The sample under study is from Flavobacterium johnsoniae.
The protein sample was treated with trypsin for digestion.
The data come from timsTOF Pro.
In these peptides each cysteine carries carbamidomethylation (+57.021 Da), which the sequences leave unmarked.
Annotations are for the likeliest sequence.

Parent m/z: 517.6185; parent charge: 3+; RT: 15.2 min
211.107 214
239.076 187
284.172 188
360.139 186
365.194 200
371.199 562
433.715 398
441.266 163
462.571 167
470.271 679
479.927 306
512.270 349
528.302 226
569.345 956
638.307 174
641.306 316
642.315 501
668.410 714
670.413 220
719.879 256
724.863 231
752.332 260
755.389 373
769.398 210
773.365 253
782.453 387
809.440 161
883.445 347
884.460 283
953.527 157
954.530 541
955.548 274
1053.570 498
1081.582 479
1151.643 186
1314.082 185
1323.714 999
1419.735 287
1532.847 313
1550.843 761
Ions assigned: 284.172 y2 +HK | 470.271 y4 +VS | 569.345 y5 +V | 668.410 y6 +V | 782.453 y7 +N | 1323.714 y11 | 479.927 y12+++ +N | 365.194 b3 +INH | 641.306 b5 +EF | 769.398 b6 +K | 883.445 b7 +N | 1081.582 b9 +VV | 211.107 b2-NH3 | 433.715 b7-NH3++ | 1550.843 p
Top hit: INHEFKNVVVSHK
Certainty: 0.99
Competing matches: nothing close
Modifications: none
Formula: C70H111N21O19
Error: -1.8 ppm
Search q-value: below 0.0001